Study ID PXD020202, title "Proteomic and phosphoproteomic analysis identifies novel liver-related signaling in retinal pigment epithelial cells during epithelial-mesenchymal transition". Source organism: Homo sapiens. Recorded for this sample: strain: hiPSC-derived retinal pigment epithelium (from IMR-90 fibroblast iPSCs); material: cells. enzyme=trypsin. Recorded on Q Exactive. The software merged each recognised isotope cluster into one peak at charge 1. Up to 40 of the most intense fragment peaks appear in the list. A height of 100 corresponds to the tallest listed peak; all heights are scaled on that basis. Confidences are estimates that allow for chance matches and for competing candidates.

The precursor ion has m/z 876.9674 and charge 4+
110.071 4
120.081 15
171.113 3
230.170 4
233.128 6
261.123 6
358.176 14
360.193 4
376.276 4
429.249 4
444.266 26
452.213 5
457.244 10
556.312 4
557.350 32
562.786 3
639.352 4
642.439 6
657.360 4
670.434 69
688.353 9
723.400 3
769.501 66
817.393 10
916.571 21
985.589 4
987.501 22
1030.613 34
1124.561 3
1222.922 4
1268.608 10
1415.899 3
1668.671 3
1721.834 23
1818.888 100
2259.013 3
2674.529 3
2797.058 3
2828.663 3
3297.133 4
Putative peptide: (+229.16)-VDLLVFNPPYVVTPPQEVGSHGIEAAWAGGR (very likely)
Mods: a TMT 6/10/11-plex tag on the N-terminus; Monoisotopic mass: 3503.8404 Da; Explained intensity: 92%; Cleavages seen: 13 of 30; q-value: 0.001; Protein's organism: Homo sapiens; Residues the ladder does not order: V1-D2, P8-T13, P15-V18, G19-S20, G22-I23, A25-R31
Fragment matches: 688.353 (y7); 817.393 (y8); 987.501 (y10); 1124.561 (y11); 562.786 (y11++); 1268.608 (y13); 1721.834 (y17); 1818.888 (y18); 444.266 (b2); 557.350 (b3); 670.434 (b4); 769.501 (b5); 916.571 (b6); 1030.613 (b7); 642.439 (a4); 171.113 (internal GI); 233.128 (internal PY-CO); 261.123 (internal PY); 358.176 (internal PPY); 360.193 (internal PYV); 452.213 (internal PPQE); 457.244 (internal PPYV); 556.312 (internal PPYVV); 657.360 (internal PPYVVT); 110.071 (immonium H); 120.081 (immonium F); 230.170 (whole tag)